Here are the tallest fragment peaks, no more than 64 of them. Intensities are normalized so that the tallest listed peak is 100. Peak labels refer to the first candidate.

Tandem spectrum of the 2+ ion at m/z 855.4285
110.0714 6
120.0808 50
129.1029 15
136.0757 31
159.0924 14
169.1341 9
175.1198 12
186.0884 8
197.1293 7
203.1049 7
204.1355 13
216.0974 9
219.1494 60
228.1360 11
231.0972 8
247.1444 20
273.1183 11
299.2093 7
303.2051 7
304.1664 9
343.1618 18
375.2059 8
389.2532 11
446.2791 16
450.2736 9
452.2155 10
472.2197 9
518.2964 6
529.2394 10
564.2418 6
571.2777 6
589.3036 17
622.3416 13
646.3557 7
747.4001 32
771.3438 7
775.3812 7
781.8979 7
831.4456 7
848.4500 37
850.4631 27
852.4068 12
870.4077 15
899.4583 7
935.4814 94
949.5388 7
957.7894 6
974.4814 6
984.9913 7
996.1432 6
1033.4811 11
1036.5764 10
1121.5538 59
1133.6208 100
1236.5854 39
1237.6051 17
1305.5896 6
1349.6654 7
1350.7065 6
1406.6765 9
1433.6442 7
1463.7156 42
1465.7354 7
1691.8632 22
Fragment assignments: {"175.1198": "y1", "389.2532": "y3", "518.2964": "y4", "646.3557": "y5", "747.4001": "y6", "848.4500": "y7", "935.4814": "y8", "1121.5538": "y9", "1236.5854": "y10", "1349.6654": "y11", "1406.6765": "y12", "1463.7156": "y13", "781.8979": "y14++", "247.1444": "b2", "304.1664": "b3", "589.3036": "b6", "775.3812": "b7", "219.1494": "a2", "203.1049": "internal-TT", "228.1360": "internal-GGL", "231.0972": "internal-ET", "343.1618": "internal-GGLD", "472.2197": "internal-GLDW", "120.0808": "Imm-F", "159.0924": "Imm-W"}
Best match: FVGGLDWSTTQETLR (confidence 0.99)
PTMs: none; Matched intensity: 54%; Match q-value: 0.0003; Protein: DAZ-associated protein 1 (DAZAP1, Q96EP5); Organism: Homo sapiens; Observed mass: 1708.842 Da; Stretches of unproven order: T13-L14

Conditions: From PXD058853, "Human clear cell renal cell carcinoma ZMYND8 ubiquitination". The sample is from Homo sapiens. The sample: strain: HEK293T; material: cell lysate immunoprecipitate; genotype: overexpression of tagged ZMYND8, ubiquitin and SPOP. Proteins were cut into peptides with trypsin. The instrument was LTQ Orbitrap Elite. Charge deconvolution was applied to those fragments whose charge was readable.